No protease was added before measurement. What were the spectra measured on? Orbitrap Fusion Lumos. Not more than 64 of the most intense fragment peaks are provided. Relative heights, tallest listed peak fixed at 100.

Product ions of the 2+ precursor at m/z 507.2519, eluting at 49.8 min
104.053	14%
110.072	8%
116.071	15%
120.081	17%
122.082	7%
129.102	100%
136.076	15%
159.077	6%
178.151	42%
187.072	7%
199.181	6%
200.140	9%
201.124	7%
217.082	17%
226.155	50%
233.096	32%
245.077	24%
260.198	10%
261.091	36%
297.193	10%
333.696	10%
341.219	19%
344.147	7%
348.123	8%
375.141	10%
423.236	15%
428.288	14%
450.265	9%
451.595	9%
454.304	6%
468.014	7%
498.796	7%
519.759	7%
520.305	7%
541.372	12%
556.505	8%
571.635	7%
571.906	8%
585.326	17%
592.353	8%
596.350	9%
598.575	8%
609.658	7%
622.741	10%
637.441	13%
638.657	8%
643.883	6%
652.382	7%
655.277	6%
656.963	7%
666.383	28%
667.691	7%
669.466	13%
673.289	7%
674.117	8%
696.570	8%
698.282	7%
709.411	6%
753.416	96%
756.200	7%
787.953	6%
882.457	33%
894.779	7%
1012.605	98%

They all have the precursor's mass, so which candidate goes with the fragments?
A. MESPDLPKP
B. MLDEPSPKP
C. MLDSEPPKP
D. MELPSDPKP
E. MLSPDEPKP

The answer is A. b and y ion matches: 10 for A, 4 for B, 4 for C, 6 for D and 4 for E.

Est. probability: 99%
Peak annotations:
* 104.053 = immonium M
* 116.071 = y(1)
* 226.155 = y(2)-H2O
* 233.096 = a(2)
* 261.091 = b(2)
* 333.696 = y(6)++
* 341.219 = y(3)
* 348.123 = b(3)
* 454.304 = y(4)
* 655.277 = b(6)-H2O
* 666.383 = y(6)
* 673.289 = b(6)
* 753.416 = y(7)
* 882.457 = y(8)